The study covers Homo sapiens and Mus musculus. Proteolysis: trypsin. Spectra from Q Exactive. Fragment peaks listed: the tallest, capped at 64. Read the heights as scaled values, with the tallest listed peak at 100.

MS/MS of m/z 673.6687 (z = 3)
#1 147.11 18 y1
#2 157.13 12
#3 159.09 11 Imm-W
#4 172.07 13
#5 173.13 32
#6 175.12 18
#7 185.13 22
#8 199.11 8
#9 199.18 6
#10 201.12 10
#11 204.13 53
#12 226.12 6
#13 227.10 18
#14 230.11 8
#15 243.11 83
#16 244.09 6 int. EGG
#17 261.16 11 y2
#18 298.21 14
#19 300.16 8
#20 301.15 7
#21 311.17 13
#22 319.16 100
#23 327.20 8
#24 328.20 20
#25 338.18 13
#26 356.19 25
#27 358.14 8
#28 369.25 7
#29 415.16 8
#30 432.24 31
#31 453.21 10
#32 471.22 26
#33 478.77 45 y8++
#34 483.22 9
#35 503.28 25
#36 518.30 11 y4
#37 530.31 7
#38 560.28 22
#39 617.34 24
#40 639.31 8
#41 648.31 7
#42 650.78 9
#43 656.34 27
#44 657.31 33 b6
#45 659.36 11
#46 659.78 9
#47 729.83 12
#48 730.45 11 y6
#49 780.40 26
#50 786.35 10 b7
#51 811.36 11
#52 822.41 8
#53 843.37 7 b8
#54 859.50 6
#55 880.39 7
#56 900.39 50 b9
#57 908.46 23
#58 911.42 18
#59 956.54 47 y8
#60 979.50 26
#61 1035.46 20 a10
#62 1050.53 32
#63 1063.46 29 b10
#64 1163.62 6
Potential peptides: {"RGEAGWEGGYPEIVKENK": "confident"}
Modifications: none
Bond coverage: 9 of 17
Source protein: RNA cytosine C(5)-methyltransferase NSUN2 (NSUN2, Q08J23)
Location: 29-46
Stretches of unproven order: R1-W6, P11-E12, I13-V14, K15-E16